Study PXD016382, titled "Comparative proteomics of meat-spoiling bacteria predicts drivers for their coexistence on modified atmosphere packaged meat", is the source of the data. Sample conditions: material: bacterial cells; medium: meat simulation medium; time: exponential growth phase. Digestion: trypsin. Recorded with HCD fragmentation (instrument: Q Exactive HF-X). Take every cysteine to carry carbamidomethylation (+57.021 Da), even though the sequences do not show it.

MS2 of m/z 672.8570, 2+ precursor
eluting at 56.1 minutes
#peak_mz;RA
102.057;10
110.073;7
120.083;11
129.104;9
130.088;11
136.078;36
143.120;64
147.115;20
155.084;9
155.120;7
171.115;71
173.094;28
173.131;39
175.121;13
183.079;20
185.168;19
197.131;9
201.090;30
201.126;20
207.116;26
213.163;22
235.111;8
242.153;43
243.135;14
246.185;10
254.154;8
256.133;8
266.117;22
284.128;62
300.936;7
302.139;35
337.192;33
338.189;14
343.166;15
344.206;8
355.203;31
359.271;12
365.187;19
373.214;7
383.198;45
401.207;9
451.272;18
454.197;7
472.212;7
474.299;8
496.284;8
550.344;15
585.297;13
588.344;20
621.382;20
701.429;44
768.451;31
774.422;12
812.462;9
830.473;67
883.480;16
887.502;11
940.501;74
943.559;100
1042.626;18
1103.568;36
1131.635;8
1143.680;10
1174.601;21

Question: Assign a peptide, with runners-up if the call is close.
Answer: GLAYGDFAVLYR, fairly high

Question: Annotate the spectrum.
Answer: 120.08 [immonium F], 136.08 [immonium Y], 143.12 [a2], 171.12 [b2], 175.12 [y1], 242.15 [b3], 338.19 [y2], 451.27 [y3], 550.34 [y4], 621.38 [y5], 768.45 [y6], 883.48 [y7], 940.50 [y8], 1103.57 [y9], 1174.60 [y10]
Likely interfering peptide: EATVLELNDLVK/2 at m/z 672.39, with 147.12 [y1], 201.09 [b2], 246.19 [y2], 302.14 [b3], 359.27 [y3], 401.21 [b4], 474.30 [y4], 588.34 [y5], 701.43 [y6], 830.47 [y7], 943.56 [y8], 1042.63 [y9], 1143.68 [y10]